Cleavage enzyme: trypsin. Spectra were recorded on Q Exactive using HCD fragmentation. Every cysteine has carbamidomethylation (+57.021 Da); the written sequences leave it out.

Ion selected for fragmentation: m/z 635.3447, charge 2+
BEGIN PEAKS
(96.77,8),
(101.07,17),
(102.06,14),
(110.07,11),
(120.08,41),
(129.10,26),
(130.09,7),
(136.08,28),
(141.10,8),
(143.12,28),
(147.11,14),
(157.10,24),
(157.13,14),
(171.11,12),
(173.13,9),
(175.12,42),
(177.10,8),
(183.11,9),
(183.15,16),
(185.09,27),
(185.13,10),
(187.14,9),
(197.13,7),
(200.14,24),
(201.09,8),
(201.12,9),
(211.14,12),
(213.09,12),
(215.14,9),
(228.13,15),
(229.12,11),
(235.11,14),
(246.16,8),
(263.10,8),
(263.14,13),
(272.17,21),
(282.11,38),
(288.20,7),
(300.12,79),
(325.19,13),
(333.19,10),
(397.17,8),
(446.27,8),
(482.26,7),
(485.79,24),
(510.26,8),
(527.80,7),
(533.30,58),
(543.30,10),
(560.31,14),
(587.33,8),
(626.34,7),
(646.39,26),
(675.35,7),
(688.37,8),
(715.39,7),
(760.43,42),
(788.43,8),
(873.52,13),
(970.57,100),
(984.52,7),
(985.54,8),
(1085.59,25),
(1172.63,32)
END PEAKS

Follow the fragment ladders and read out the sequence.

The uncharged mass of the precursor at m/z 635.3447 (2+) is 1268.675 Da.

y series read C-terminus first; origin at water plus a proton (19.018):
y1 175.12: +156.10 = R
y2 246.16: +71.04 = A
y3 333.19: +87.03 = S
y4 446.27: +113.08 = L/I
y5 533.30: +87.03 = S
y6 646.39: +113.09 = L/I
y7 760.43: +114.04 = N
y8 873.52: +113.09 = L/I
y9 970.57: +97.05 = P
y10 1085.59: +115.02 = D
y11 1172.63: +87.04 = S
Between the last y ion and the whole peptide (MH+): 97.05 = P

b series | from N-terminus | start H+ (1.007):
b2 185.09: +184.08 = a gap that fits P + S (order open)
b3 300.12: +115.03 = D
b4 397.17: +97.05 = P
b5 510.26: +113.09 = L/I

So the match is PSDPLNISLSAR, and its mass works out to 1268.672 Da. The steps do not tell L from I, so the letters chosen there are not shown by the ladders.

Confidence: confident
Fragment annotation: {"175.12": "y1", "246.16": "y2", "333.19": "y3", "446.27": "y4", "533.30": "y5", "646.39": "y6", "760.43": "y7", "873.52": "y8", "970.57": "y9", "485.79": "y9++", "1085.59": "y10", "543.30": "y10++", "1172.63": "y11", "185.09": "b2", "300.12": "b3", "397.17": "b4", "510.26": "b5", "282.11": "b3-H2O", "157.10": "a2", "482.26": "a5", "626.34": "p-H2O++", "173.13": "internal-IS-CO", "183.11": "internal-IS-H2O", "183.15": "internal-PL-CO", "200.14": "internal-LN-CO", "201.12": "internal-IS", "211.14": "internal-PL", "213.09": "internal-DP", "228.13": "internal-LN", "325.19": "internal-PLN"}